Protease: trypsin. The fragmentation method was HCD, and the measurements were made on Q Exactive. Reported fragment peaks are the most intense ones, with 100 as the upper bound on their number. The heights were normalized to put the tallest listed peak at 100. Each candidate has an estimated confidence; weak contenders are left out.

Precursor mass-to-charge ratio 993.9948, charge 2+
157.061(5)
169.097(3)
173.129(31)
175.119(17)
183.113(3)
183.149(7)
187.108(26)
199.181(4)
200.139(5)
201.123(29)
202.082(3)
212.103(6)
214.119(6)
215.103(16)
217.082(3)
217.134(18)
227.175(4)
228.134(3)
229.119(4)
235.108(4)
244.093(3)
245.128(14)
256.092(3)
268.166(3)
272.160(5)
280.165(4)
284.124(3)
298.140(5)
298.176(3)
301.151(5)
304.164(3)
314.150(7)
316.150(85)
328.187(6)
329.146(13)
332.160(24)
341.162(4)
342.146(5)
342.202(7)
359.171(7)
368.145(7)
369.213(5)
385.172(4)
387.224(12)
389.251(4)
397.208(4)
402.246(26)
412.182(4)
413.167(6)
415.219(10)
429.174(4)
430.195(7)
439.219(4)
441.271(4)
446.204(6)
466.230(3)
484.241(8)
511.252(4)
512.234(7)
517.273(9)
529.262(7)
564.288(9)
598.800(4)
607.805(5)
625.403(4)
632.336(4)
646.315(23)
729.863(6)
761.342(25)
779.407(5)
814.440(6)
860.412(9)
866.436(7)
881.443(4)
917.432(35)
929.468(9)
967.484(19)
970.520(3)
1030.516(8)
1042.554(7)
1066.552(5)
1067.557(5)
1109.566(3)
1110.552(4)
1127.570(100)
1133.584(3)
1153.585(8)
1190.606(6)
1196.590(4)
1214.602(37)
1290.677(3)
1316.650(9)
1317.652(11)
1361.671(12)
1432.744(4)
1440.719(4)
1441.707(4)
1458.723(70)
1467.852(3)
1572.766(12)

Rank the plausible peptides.
1. SLDVNPFSPIGVDEDQVR: very high

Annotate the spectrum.
a2 (173.129) | y1 (175.119) | b2-H2O (183.113) | DV-CO internal (187.108) | b2 (201.123) | NP internal (212.103) | VN internal (214.119) | DV internal (215.103) | PF-CO internal (217.134) | QV internal (228.134) | LD internal (229.119) | FS internal (235.108) | DQ internal (244.093) | PF internal (245.128) | PIG internal (268.166) | SPI-H2O internal (280.165) | b3-H2O (298.140) | SPI internal (298.176) | PFS-H2O internal (314.150) | b3 (316.150) | LDV internal (328.187) | DVN internal (329.146) | PFS internal (332.160) | NPF internal (359.171) | a4 (387.224) | b4-H2O (397.208) | y3 (402.246) | b4 (415.219) | NPFS internal (446.204) | b5-H2O (511.252) | b5-NH3 (512.234) | y4 (517.273) | b5 (529.262) | y10^2 (564.288) | y11-H2O^2 (598.800) | y11^2 (607.805) | y5 (646.315) | y13^2 (729.863) | y6 (761.342) | b8 (860.412) | y8 (917.432) | y9 (1030.516) | b11-H2O (1109.566) | b11-NH3 (1110.552) | b11 (1127.570) | y11-H2O (1196.590) | y11 (1214.602) | y12 (1361.671) | y13-H2O (1440.719) | y13-NH3 (1441.707) | y13 (1458.723) | y14 (1572.766)
Probably co-isolated: KAAQILSEEYGVASDVYSVTSFNELTR, charge 3, m/z 993.17; its peaks: b2 (200.139) | y3 (389.251) | b6 (625.403) | y5 (632.336) | y6 (779.407) | y7 (866.436) | y8 (967.484) | b9 (970.520) | y9 (1066.552) | b10 (1133.584) | y10 (1153.585) | b11 (1190.606) | y11 (1316.650)